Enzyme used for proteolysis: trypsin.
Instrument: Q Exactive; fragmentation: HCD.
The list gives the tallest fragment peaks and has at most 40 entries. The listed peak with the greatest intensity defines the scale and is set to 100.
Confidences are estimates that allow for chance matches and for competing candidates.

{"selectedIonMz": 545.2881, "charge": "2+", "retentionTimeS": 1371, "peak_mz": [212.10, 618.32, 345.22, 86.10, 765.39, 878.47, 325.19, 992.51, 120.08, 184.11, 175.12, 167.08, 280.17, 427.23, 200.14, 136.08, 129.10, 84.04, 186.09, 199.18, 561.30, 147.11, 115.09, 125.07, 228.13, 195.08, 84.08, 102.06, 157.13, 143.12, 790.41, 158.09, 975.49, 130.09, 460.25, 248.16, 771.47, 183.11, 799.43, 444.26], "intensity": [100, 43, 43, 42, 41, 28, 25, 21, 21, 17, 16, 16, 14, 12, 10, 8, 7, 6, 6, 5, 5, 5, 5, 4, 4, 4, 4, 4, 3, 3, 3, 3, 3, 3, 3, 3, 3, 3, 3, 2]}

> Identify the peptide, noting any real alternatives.
PNLFGTDGIR (99%)

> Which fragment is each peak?
175.12 is y1; 345.22 is y3; 460.25 is y4; 561.30 is y5; 618.32 is y6; 765.39 is y7; 878.47 is y8; 992.51 is y9; 212.10 is b2; 325.19 is b3; 158.09 is y1-NH3; 975.49 is y9-NH3; 195.08 is b2-NH3; 184.11 is a2; 200.14 is int NL-CO; 228.13 is int NL; 86.10 is imm L/I; 120.08 is imm F

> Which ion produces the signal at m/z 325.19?
m/z 325.19 = b3; the first 3 residues (PNL), charge 1+.

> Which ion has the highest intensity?
The signal at m/z 212.10 is annotated b2: the first 2 residues (PN), charge 1+.